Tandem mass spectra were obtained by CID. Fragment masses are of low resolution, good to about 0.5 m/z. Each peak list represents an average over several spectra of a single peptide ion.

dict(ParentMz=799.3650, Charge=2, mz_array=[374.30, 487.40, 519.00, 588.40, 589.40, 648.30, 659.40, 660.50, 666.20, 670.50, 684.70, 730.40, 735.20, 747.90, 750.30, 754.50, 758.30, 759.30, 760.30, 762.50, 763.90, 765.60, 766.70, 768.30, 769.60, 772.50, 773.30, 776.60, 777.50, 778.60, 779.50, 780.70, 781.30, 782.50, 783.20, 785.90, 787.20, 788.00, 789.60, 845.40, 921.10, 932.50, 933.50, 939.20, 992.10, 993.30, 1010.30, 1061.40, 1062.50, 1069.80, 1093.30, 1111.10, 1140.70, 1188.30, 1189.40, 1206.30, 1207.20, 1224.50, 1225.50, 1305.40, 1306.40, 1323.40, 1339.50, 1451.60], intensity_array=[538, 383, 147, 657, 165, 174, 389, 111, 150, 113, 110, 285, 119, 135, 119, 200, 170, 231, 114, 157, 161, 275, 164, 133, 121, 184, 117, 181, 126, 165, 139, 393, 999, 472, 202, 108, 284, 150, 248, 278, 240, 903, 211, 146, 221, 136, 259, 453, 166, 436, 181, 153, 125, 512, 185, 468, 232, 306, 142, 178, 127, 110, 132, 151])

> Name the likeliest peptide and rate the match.
EEDYESDAATIVQK [99%]

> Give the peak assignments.
| m/z | ion |
|---|---|
| 374.30 | y_3 |
| 487.40 | y_4 |
| 588.40 | y_5 |
| 589.40 | y_5 iso1 |
| 648.30 | b_5-18 |
| 659.40 | y_6 |
| 660.50 | y_6 iso1 |
| 666.20 | b_5 |
| 670.50 | y_12^2 |
| 730.40 | y_7 |
| 735.20 | b_6-18 |
| 845.40 | y_8 |
| 932.50 | y_9 |
| 933.50 | y_9 iso1 |
| 939.20 | b_8 |
| 1010.30 | b_9 |
| 1061.40 | y_10 |
| 1062.50 | y_10 iso1 |
| 1093.30 | b_10-18 |
| 1224.50 | y_11 or b_11 |
| 1305.40 | b_12-18 |
| 1306.40 | b_12-18 iso1 |
| 1323.40 | b_12 |
| 1339.50 | y_12 |
| 1451.60 | b_13 |

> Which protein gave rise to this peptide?
E3 ubiquitin-protein ligase UBR4 (Ubr4, Q2TL32), residues 367 to 380.

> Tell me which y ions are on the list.
y3, y4, y5, y6, y7, y8, y9, y10 and y12.

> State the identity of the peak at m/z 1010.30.
The ion b_9 accounts for m/z 1010.30: the first 9 residues (EEDYESDAA), charge 1+.